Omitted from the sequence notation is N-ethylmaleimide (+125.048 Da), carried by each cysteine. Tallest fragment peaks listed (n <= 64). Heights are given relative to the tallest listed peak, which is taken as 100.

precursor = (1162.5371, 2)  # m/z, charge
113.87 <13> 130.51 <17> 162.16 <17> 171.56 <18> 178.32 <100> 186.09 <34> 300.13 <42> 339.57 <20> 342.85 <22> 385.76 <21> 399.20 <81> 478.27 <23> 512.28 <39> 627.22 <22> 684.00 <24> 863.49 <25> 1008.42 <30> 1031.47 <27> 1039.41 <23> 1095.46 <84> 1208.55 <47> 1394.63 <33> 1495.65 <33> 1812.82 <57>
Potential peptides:
* NANVITTDTWISM(ox)GQEEEAAK 0.90
Mods: oxidation on M13 | Molecular formula: C97H154N26O38S | Mass error: -1.8 ppm | Explained intensity: 59% | Bonds covered: 9 of 20 | Precursor neutral mass: 2323.060 Da
Peak labels: 186.09 is b2 | 300.13 is b3 | 399.20 is b4 | 512.28 is b5 | 1008.42 is y9 | 1031.47 is y10-CH4SO | 1095.46 is y10 | 1208.55 is y11 | 1394.63 is y12 | 1495.65 is y13 | 1812.82 is y16

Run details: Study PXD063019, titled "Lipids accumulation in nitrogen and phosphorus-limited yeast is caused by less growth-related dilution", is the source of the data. Species in the dataset: Yarrowia lipolytica and Rhodotorula toruloides. Proteins were subjected to digestion with trypsin. Fragmented by HCD.